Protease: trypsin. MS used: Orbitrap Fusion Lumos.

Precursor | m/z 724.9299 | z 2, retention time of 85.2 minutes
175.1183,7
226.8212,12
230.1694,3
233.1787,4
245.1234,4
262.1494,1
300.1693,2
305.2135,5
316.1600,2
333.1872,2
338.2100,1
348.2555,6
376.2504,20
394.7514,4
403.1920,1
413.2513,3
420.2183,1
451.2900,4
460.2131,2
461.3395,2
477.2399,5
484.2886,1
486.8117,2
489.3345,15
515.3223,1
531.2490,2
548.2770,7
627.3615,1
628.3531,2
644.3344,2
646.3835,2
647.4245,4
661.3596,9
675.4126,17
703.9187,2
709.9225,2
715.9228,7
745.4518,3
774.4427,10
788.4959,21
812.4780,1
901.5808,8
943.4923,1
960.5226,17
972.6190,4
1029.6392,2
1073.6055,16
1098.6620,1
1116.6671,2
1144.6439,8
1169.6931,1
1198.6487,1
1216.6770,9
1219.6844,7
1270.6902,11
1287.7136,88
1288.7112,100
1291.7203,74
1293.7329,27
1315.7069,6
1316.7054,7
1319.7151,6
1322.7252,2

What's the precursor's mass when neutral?
1447.845 Da, i.e. (m/z − 1.00728) × 2.

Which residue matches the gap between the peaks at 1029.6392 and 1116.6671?
The two peaks differ by 87.0279; this matches serine (S), residue mass 87.0320.

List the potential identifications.
(tmtpro)-ALWLLAGSASR (almost certain, 99%)

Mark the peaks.
175.1183 is y1 +R; 262.1494 is y2 +S; 333.1872 is y3 +A; 420.2183 is y4 +S; 477.2399 is y5 +G; 548.2770 is y6 +A; 661.3596 is y7 +L; 774.4427 is y8 +L; 960.5226 is y9 +W; 1073.6055 is y10 +L; 376.2504 is b1 +(tmtpro)-A; 489.3345 is b2 +L; 675.4126 is b3 +W; 788.4959 is b4 +L; 901.5808 is b5 +L; 972.6190 is b6 +A; 1029.6392 is b7 +G; 1116.6671 is b8 +S; 245.1234 is y2-NH3; 316.1600 is y3-NH3; 403.1920 is y4-NH3; 460.2131 is y5-NH3; 531.2490 is y6-NH3; 644.3344 is y7-NH3; 943.4923 is y9-NH3; 1098.6620 is b8-H2O; 1169.6931 is b9-H2O; 348.2555 is a1; 461.3395 is a2; 715.9228 is parent-H2O^2; 413.2513 is LWL internal; 484.2886 is WLLA internal; 305.2135 is intact tag

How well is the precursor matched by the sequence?
A theoretical m/z of 724.9309 puts the error at -1.3 ppm.

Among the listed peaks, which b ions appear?
b1, b2, b3, b4, b5, b6, b7 and b8.